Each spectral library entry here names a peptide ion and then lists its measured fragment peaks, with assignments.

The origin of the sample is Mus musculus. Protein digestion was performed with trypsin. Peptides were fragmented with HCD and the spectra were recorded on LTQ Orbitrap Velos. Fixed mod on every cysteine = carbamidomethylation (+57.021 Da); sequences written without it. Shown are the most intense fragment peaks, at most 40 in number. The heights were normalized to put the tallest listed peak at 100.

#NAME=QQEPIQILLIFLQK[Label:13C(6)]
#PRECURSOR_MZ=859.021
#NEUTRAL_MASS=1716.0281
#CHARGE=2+
# Ion m/z	I(rel)	label
101.07	34	a1+
120.08	21	imm(F)
128.08	18
129.07	29
135.12	17	y1-H2O+
146.09	28
153.13	19	y1+
183.15	76	internal-PI-CO
211.14	24	internal-PI
212.10	23
239.11	40	b2-H2O+
240.10	100	b2-NH3+
242.15	25	internal-IQ
257.12	39	b2+
261.16	17	internal-IF
263.18	19	y2-H2O+
264.17	33	y2-NH3+
281.19	21	y2+
339.20	58	internal-PIQ
352.12	17
368.16	47	b3-H2O+
369.14	21	b3-NH3+
386.17	30	b3+
394.28	34	y3+
452.29	35	internal-PIQI
466.19	17	b4-NH3+
541.35	66	y4+
551.28	16
565.37	31	internal-PIQIL
579.28	17	b5-NH3+
654.43	31	y5+
678.46	35	internal-PIQILL
767.51	34	y6+
820.43	16	b7-NH3+
850.51	19	prec-NH3++
880.60	49	y7+
993.68	27	y8+
1045.60	16	b9-H2O+
1121.73	24	y9+
1331.86	22	y11+
Conf.: 0.99

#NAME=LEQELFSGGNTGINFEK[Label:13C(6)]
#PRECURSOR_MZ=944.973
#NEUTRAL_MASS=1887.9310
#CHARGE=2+
# Ion m/z	I(rel)	label
101.07	58	imm(Q)
110.07	25
120.08	64	imm(F)
129.10	25
135.12	19	y1-H2O+
136.08	22
136.11	20	y1-NH3+
147.05	24
153.13	24	y1+
197.13	21
215.14	20	a2+
240.10	63	internal-EQ-H2O
243.13	71	b2+
258.11	97	internal-EQ
335.17	18
371.19	98	b3+
482.22	27	b4-H2O+
500.24	75	b4+
543.29	81	y4+
585.32	27
893.45	21
1042.53	88	y10+
1129.56	100	y11+
1276.63	74	y12+
1389.70	22	y13+
Conf.: 0.99

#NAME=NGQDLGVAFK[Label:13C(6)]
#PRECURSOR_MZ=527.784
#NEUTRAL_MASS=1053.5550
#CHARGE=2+
# Ion m/z	I(rel)	label
101.07	24	imm(Q)
110.07	13
120.08	36	imm(F)
127.05	23
129.10	100
134.99	17
135.12	44	y1-H2O+
136.08	12
136.11	25	y1-NH3+
144.08	19	a2+
153.13	45	y1+
155.05	7	b2-NH3+
166.97	16
172.07	48	b2+
173.13	21
175.12	29
183.15	24
189.10	6
211.14	16
228.13	26	internal-GVA
266.08	26
283.10	25	b3-NH3+
286.14	11	internal-DLG
300.13	7	b3+
300.20	57	y2+
371.24	62	y3+
381.10	13
385.21	7	internal-DLGV
398.13	12	b4-NH3+
413.76	14
433.25	7	y8-H2O++
470.31	13	y4+
481.20	6
616.38	16
640.42	33	y6+
729.46	7
755.44	70	y7+
826.51	66
866.47	6	y8-NH3+
950.50	22
Conf.: 0.99

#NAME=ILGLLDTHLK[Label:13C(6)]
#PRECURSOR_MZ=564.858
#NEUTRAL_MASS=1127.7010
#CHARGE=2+
# Ion m/z	I(rel)	label
110.07	17	imm(H)
120.08	14
133.09	20
134.99	13
136.08	10
143.12	22	internal-LG-CO
153.13	5	y1+
166.97	5
171.11	4	internal-LG
174.19	89
199.18	100	a2+
219.00	8
227.18	32	b2+
231.11	5
239.11	4	internal-TH
249.12	5
251.15	5	internal-HL
255.14	8
256.20	4	a3+
266.22	4	y2+
284.20	36	b3+
369.28	4
403.28	16	y3+
439.23	5
467.22	10	internal-LDTH
504.32	27	y4+
520.29	9
552.31	4
580.31	4
609.33	10
619.35	22	y5+
637.33	16
722.42	11
732.43	26	y6+
750.42	19
781.39	4
845.52	4	y7+
846.51	5
902.54	59	y8+
1015.61	14	y9+
Conf.: 0.99

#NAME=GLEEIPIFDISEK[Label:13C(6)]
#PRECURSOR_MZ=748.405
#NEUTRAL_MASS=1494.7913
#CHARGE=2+
# Ion m/z	I(rel)	label
102.06	6	imm(E)
110.07	3
117.09	3
120.08	12	imm(F)
129.10	13
133.09	12
134.99	12
135.12	4	y1-H2O+
143.12	38	a2+
153.13	4	y1+
166.97	11
171.11	47	b2+
175.12	4
183.15	13	internal-IP-CO
197.13	4
211.14	14	internal-IP
211.18	5
215.14	4	internal-LE-CO
241.08	11	internal-EE-H2O
243.13	4	internal-LE
259.09	33	internal-EE
300.16	23	b3+
343.16	3
354.16	4
359.24	4
367.23	4
369.21	14	y3+
401.20	6	a4+
411.18	5	b4-H2O+
429.20	34	b4+
473.24	27	internal-PIFD
482.29	10	y4+
497.26	10
514.28	5
586.32	6	internal-PIFDI
597.32	4	y5+
744.39	15	y6+
802.42	5
954.52	100	y8+
1067.60	10	y9+
Conf.: 0.99